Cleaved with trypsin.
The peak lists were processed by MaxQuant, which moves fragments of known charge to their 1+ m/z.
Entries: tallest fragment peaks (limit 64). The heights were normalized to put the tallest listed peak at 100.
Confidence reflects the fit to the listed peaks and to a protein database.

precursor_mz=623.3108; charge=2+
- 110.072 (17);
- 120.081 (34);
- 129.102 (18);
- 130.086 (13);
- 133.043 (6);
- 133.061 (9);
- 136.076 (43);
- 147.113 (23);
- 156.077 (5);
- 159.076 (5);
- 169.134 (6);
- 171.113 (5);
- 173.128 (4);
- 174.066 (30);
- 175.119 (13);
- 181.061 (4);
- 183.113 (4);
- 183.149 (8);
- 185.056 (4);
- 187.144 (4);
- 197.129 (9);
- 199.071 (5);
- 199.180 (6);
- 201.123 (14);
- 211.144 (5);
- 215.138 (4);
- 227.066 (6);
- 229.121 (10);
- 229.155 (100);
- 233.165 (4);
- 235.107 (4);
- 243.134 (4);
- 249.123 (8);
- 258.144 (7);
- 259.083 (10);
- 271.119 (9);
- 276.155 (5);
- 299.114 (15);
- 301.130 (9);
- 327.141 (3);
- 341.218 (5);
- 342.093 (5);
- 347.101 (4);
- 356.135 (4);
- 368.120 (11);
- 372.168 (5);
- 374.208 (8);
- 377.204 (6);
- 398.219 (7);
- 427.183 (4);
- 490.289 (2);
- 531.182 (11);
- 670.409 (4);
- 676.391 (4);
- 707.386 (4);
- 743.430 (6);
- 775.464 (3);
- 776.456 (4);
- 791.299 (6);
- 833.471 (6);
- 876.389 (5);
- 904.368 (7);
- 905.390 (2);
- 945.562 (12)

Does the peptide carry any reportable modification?
None to report.

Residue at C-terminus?
L/I (leucine or isoleucine).

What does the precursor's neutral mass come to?
1244.607 Da, which is the difference m/z − 1.00728 multiplied by 2.

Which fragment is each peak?
229.155 → y2
301.130 → b2
531.182 → b4
791.299 → b6
904.368 → b7
211.144 → y2-H2O
876.389 → a7
368.120 → int. HDD
374.208 → int. PYL
110.072 → immonium H
136.076 → immonium Y

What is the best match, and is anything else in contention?
YHDDPYLIPL, 98%

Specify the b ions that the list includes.
b2, b4, b6 and b7.

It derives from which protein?
SFRICE_009976 (SFRICE_009976, A0A2H1V950, Spodoptera frugiperda), residues 71 to 80; number of other genes with the same peptide: 3.

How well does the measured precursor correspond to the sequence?
The calculated m/z is 623.3111, so the error is -0.6 ppm.

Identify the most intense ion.
The peak at m/z 229.155 comes from y2, that is, the last 2 residues (PL), charge 1+.